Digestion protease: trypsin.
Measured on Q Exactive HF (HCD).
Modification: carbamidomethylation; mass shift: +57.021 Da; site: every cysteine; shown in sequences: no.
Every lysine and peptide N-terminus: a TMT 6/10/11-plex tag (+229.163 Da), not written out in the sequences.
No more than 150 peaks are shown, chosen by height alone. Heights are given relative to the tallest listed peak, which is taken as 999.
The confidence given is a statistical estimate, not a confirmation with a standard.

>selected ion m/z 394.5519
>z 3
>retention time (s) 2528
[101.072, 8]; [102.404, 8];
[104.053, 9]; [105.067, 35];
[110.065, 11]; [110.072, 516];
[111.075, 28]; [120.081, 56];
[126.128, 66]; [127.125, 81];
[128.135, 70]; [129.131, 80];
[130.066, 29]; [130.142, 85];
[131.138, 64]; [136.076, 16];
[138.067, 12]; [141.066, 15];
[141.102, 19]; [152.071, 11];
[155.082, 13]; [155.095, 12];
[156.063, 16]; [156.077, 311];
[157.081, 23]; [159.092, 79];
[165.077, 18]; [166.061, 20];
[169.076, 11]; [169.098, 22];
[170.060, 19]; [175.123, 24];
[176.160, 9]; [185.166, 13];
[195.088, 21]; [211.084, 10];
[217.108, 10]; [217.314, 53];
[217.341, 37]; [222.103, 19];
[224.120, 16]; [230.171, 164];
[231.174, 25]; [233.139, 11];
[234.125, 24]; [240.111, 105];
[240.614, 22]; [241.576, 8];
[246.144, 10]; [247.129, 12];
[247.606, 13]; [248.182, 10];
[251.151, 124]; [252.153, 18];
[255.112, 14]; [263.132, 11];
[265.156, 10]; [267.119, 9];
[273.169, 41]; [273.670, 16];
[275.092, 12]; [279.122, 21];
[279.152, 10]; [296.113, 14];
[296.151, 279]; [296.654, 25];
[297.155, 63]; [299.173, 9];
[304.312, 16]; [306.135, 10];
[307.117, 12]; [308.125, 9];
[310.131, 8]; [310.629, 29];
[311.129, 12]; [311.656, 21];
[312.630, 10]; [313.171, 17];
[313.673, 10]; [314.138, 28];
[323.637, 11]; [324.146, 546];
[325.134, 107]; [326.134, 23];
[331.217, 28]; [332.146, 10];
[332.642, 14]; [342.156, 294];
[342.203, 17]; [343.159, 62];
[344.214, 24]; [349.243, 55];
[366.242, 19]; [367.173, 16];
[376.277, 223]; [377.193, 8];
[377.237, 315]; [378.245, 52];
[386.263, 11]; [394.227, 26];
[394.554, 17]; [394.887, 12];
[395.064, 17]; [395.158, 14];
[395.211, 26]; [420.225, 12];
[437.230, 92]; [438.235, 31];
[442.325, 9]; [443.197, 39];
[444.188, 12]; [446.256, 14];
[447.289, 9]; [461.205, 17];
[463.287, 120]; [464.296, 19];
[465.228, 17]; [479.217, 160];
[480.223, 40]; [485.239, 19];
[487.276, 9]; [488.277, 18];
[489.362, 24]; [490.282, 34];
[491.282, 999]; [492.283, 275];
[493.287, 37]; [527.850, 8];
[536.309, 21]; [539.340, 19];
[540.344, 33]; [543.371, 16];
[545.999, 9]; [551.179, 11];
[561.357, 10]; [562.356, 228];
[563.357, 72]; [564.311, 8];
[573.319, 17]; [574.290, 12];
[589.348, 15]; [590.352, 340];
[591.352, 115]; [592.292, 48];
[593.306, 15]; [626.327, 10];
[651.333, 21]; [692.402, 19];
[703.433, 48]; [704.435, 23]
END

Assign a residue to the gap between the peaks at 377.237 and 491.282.
Subtraction gives 114.045, which matches the residue mass of asparagine (N) (114.043).

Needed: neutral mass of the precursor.
Multiplying (m/z − 1.00728) by 3 gives a neutral mass of 1180.634 Da.

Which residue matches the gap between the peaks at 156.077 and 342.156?
The spacing comes out at 186.079. That corresponds to tryptophan (W), residue mass 186.079.

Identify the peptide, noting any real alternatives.
FNVLHWH [0.98]

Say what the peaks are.
156.08 y1 | 342.16 y2 | 479.22 y3 | 240.11 y3++ | 377.24 b1 | 491.28 b2 | 590.35 b3 | 703.43 b4 | 138.07 y1-H2O | 324.15 y2-H2O | 461.21 y3-H2O | 574.29 y4-H2O | 573.32 b3-NH3 | 349.24 a1 | 463.29 a2 | 562.36 a3 | 394.55 parent+++ | 251.15 int(LH) | 437.23 int(LHW) | 110.07 imm. H | 120.08 imm. F | 159.09 imm. W | 230.17 whole tag | 126.13 tag reporter | 127.13 tag reporter | 128.14 tag reporter | 129.13 tag reporter | 130.14 tag reporter | 131.14 tag reporter | 111.08 imm. H M+1 | 157.08 y1 M+1 | 231.17 whole tag M+1 | 240.61 y3++ M+1 | 252.15 int(LH) M+1 | 343.16 y2 M+1 | 378.25 b1 M+1 | 394.89 parent+++ M+1 | 438.24 int(LHW) M+1 | 480.22 y3 M+1 | 492.28 b2 M+1 | 493.29 b2 M+2 | 563.36 a3 M+1 | 591.35 b3 M+1 | 704.44 b4 M+1

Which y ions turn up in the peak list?
y1, y2 and y3.

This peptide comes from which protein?
Beta-hexosaminidase subunit beta (Hexb, Q6AXR4), residues 209 to 215 (other genes whose proteins hold it: 1).